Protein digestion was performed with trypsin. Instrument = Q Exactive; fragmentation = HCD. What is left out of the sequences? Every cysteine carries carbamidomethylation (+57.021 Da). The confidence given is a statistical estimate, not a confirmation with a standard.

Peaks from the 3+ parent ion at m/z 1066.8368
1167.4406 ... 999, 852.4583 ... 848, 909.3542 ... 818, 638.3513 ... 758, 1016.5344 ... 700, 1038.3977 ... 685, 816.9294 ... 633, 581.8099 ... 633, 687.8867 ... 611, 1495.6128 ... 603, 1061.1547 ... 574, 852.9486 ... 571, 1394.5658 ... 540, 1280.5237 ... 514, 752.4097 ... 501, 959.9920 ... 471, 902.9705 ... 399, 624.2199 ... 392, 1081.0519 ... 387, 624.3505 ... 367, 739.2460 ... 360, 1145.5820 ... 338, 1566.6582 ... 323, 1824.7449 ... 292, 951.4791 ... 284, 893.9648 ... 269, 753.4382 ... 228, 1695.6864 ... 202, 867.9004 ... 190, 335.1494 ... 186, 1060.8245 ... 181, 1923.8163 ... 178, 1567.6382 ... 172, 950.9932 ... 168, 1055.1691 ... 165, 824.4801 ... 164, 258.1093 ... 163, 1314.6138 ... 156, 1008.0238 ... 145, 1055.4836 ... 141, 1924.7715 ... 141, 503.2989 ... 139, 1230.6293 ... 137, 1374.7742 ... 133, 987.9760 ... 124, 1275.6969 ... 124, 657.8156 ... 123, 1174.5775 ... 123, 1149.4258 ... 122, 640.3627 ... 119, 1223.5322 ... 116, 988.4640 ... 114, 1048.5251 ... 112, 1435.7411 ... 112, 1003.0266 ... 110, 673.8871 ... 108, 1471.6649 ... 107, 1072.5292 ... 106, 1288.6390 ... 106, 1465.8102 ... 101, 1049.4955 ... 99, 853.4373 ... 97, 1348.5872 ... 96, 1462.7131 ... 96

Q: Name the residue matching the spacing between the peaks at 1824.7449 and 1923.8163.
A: The peaks are 99.0714 apart, matching valine (V) with residue mass 99.0684.

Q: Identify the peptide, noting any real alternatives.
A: KQFVHIASHNIVEEATNLEEGLDCECR
Assignment confidence: 0.99

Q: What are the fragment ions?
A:
335.1494  y2
503.2989  b4
581.8099  b10++
624.2199  y4
638.3513  b11++
640.3627  b5
687.8867  b12++
739.2460  y5
752.4097  b13++
753.4382  b6
816.9294  b14++
824.4801  b7
852.4583  b15++
893.9648  b16-H2O++
902.9705  b16++
909.3542  y7
950.9932  b17-H2O++
951.4791  b17-NH3++
959.9920  b17++
1008.0238  b18-NH3++
1016.5344  b18++
1038.3977  y8
1060.8245  precursor-H2O+++
1061.1547  precursor-NH3+++
1072.5292  b19-NH3++
1081.0519  b19++
1145.5820  b20++
1149.4258  y9-H2O
1167.4406  y9
1223.5322  y21++
1230.6293  b22++
1275.6969  b11
1280.5237  y10
1348.5872  y23++
1374.7742  b12
1394.5658  y11
1471.6649  y25++
1495.6128  y12
1566.6582  y13
1695.6864  y14
1824.7449  y15
1923.8163  y16

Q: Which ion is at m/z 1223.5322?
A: The signal at m/z 1223.5322 corresponds to y21++, namely the last 21 residues (ASHNIVEEATNLEEGLDCECR), charge 2+.

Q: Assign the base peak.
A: You are looking at y9 at m/z 1167.4406, which corresponds to the last 9 residues (EEGLDCECR), charge 1+.

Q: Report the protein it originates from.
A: Apolipophorin (PSYICH_LOCUS3168, A0A9P0CET2), residues 3301 to 3327.